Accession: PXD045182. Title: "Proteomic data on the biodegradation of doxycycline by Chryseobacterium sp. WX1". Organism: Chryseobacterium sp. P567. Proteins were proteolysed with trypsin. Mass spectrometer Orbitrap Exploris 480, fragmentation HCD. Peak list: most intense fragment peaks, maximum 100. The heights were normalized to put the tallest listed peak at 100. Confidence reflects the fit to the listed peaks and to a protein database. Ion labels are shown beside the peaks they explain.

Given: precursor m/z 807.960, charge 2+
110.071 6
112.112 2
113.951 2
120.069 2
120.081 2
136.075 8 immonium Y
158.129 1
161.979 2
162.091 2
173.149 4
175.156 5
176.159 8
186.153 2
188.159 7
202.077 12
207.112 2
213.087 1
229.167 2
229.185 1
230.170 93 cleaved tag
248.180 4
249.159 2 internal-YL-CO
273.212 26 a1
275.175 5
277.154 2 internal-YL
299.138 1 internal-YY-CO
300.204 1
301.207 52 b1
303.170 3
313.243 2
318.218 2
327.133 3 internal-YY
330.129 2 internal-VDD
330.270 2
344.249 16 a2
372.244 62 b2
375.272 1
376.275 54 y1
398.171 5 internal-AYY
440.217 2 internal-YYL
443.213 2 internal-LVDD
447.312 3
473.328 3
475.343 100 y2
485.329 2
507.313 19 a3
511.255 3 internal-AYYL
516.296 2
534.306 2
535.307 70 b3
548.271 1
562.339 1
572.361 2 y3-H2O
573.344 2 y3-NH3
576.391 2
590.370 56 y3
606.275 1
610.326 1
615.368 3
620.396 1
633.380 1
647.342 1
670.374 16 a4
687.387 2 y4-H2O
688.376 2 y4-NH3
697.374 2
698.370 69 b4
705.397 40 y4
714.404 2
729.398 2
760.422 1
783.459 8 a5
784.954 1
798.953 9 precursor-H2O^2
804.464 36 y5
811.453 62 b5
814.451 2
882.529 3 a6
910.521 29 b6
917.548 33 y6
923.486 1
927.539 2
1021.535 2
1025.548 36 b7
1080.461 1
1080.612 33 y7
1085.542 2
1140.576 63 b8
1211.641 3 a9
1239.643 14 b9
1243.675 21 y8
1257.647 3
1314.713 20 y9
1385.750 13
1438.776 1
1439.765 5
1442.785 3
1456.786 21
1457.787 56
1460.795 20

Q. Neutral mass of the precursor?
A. 1613.905 Da, the result of (m/z minus 1.00728) times 2.

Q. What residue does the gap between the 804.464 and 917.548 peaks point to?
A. Observed difference: 113.084. Matching residue: leucine or isoleucine (L/I). Residue mass: 113.084.

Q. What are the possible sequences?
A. (tmt)-AAYYLVDDVK(tmt), 99%

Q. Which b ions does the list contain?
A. b1, b2, b3, b4, b5, b6, b7, b8 and b9.